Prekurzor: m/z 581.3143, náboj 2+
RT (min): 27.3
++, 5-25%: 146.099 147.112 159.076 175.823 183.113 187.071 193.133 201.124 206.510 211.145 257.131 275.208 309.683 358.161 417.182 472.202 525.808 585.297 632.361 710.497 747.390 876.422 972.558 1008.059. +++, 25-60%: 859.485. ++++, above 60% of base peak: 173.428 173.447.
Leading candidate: [Acetyl]-M[Oxidation]LNIDEIKK - 0.99
Mods: acetylation on the N-terminus and oxidation on M1
Molecular formula: C50H88N12O17S
Monoisotopic mass: 1160.6111 Da
Backbone bonds with an ion: 6 of 8
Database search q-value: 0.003
Taxon: Clostridioides difficile
Precursor neutral mass: 1160.614 Da
Residues the ladder does not order: D5-I7
Interpreted peaks: 147.112 (y1) | 275.208 (y2) | 417.182 (b3) | 632.361 (y5) | 859.485 (y7) | 972.558 (y8)

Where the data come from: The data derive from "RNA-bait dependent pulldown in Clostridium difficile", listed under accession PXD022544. The sample material stems from Clostridioides difficile 630. RNA-binding proteins of Clostridium difficile strain 630 were captured from cell lysate with biotinylated bait RNAs on streptavidin beads and identified by mass spectrometry. The digesting enzyme was trypsin. Fragmentation was carried out by HCD, with Orbitrap Fusion as the instrument.